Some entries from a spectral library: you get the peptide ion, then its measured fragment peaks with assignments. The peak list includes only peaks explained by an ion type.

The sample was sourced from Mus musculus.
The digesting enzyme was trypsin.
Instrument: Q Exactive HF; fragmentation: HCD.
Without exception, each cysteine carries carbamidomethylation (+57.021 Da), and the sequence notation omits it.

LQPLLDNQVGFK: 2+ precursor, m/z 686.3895
120.081 44 imm. F
129.102 26 y1-H2O
130.086 13 y1-NH3
147.112 33 y1
225.123 46 b2-NH3
242.149 91 b2
343.160 47 int LDN
351.202 19 y3
439.257 17 int PLLD
450.269 15 y4
565.812 54 y10 2+
681.355 13 int PLLDNQ
692.377 27 y6
807.400 39 y7
920.481 69 y8
1033.568 24 y9
1130.619 100 y10
Probability correct: 99%

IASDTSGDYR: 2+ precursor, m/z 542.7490
136.076 36 imm. Y
157.133 80 a2
158.092 5 y1-NH3
159.076 9 int AS
175.071 6 int SD-CO
175.118 47 y1
185.128 60 b2
203.065 6 int SD
217.080 5 int DT
244.165 23 a3
254.149 48 b3-H2O
338.181 100 y2
510.232 10 y4
597.261 21 y5
698.311 43 y6
813.337 16 y7
882.357 8 y8-H2O
900.367 80 y8
953.392 9 y9-H2O
971.404 42 y9
Probability correct: 99%

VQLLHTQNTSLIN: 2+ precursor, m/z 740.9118
133.060 100 y1
228.133 77 b2
229.116 23 y2-NH3
246.144 87 y2
341.217 27 b3
509.276 18 b9-H2O 2+
552.792 49 b10-H2O 2+
591.359 18 b5
609.338 21 b11-H2O 2+
1017.544 17 b9-H2O
1104.577 48 b10-H2O
1122.590 30 b10
1217.659 47 b11-H2O
1235.676 26 b11
Probability correct: 99%

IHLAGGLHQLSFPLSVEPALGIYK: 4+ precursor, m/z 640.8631
120.081 44 imm. F
129.102 13 y1-H2O
130.086 8 y1-NH3
136.076 19 imm. Y
141.102 11 int PA-CO
147.113 12 y1
159.113 19 int SV-CO
169.097 14 int PA
183.149 15 int PL-CO
187.108 15 int SV
201.123 18 int LS
211.144 11 int PL
223.155 8 a2
229.118 13 int VE
251.149 58 b2
280.165 54 int PLS-H2O
282.179 7 int PAL
298.175 15 int PLS
310.175 27 y2
339.202 27 int PALG
364.233 27 b3
381.230 34 y7 2+
435.270 7 b4
452.287 15 int PALGI
464.260 19 b9 2+
480.282 21 y4
520.803 17 b10 2+
555.314 42 b11-H2O 2+
564.320 32 b11 2+
593.368 16 y5
615.352 15 int PALGIY
628.848 61 b12-H2O 2+
637.853 29 b12 2+
664.404 11 y6
686.383 8 b13 2+
761.455 100 y7
777.434 17 b15-H2O 2+
872.481 10 y8-H2O
890.498 17 y8
1076.602 12 y10
1274.697 14 b12
Probability correct: 99%